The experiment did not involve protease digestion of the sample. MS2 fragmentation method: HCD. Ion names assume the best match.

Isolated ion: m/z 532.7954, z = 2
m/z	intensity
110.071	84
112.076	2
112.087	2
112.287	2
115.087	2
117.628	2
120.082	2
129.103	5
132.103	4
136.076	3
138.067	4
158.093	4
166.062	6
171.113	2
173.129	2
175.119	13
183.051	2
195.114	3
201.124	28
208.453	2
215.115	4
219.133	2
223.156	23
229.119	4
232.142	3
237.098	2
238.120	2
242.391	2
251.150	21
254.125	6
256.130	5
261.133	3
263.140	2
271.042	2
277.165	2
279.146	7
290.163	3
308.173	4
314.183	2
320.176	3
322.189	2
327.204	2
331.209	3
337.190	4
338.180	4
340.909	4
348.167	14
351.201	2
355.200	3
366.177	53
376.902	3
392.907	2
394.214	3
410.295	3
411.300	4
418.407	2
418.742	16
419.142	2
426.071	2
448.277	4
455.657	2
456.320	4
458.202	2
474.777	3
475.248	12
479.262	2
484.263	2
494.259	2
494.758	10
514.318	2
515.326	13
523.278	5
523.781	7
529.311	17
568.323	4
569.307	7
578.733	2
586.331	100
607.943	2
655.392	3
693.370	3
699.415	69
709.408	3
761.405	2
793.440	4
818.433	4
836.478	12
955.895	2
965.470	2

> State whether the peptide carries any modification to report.
No, none.

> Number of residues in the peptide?
10 residues long.

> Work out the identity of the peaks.
ion	m/z
y1+	175.119
y2+	232.142
y3+	331.209
y5+	529.311
y6+	586.331
y7+	699.415
y8+	836.478
y8++	418.742
b2+	229.119
b3+	366.177
b4+	479.262
y1-NH3+	158.093
y2-NH3+	215.115
y3-NH3+	314.183
y6-H2O+	568.323
y6-NH3+	569.307
b3-H2O+	348.167
a2+	201.124
a3+	338.180
internal-LG	171.113
internal-IH-CO	223.156
internal-GPT-H2O	238.120
internal-IH	251.150
internal-GPT	256.130
internal-HLG	308.173
internal-GPTV	355.200
Imm-H	110.071
Imm-R-NH3	112.087

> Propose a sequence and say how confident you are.
DIHLGPTVGR (almost certain, 99%)

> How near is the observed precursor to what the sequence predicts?
theoretical_mz=532.7960; error=-1.1 ppm.

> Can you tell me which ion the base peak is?
m/z 586.331 corresponds to y6+, i.e. the last 6 residues (GPTVGR), charge 1+.